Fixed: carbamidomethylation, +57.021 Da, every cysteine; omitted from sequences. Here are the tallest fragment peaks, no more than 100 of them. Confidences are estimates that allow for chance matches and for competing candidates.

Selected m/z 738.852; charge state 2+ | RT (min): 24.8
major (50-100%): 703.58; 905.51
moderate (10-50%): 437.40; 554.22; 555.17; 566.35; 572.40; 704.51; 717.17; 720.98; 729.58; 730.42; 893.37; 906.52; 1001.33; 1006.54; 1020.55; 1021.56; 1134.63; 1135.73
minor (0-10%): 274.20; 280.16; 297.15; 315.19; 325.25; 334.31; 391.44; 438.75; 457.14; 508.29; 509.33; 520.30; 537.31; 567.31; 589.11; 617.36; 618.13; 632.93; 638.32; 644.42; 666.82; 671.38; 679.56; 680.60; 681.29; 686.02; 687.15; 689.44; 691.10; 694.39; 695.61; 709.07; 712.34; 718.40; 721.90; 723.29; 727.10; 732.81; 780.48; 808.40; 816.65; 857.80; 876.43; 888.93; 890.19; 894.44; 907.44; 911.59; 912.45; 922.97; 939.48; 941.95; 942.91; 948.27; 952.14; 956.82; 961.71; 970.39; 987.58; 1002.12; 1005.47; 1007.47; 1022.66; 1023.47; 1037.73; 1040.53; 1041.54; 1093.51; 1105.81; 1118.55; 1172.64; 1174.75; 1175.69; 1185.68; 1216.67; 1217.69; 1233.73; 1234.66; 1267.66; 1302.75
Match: ENVNDPEIEYVR 99%
Chemical formula: C63H97N17O24 | Explained intensity: 49% | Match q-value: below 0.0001 | Residues the ladder does not order: E1-N2
Assigned peaks:
m/z 274.20: y2
m/z 315.19: a3
m/z 325.25: b3-H2O
m/z 437.40: y3
m/z 554.22: b5-H2O
m/z 555.17: b5-H2O isotope
m/z 566.35: y4
m/z 567.31: y4 isotope
m/z 572.40: b5
m/z 679.56: y5
m/z 780.48: b7-H2O
m/z 808.40: y6
m/z 905.51: y7
m/z 906.52: y7 isotope
m/z 911.59: b8
m/z 912.45: b8 isotope
m/z 1020.55: y8
m/z 1021.56: y8 isotope
m/z 1040.53: b9
m/z 1041.54: b9 isotope
m/z 1134.63: y9
m/z 1135.73: y9 isotope
m/z 1216.67: y10-NH3
m/z 1217.69: y10-NH3 isotope
m/z 1233.73: y10
m/z 1234.66: y10 isotope
m/z 1302.75: b11

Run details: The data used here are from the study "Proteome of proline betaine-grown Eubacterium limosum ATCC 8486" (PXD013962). The material is from Eubacterium limosum. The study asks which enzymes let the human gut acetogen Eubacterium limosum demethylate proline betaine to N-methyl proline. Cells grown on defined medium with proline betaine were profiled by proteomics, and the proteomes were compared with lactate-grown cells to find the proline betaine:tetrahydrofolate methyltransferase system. Conditions of this sample: strain: ATCC 8486; material: cells; medium: defined medium with 50 mM proline betaine; treatment: growth substrate proline betaine. Digestion was done with trypsin. The measurements were made on Orbitrap Fusion. Fragment tolerance: 0.5 m/z.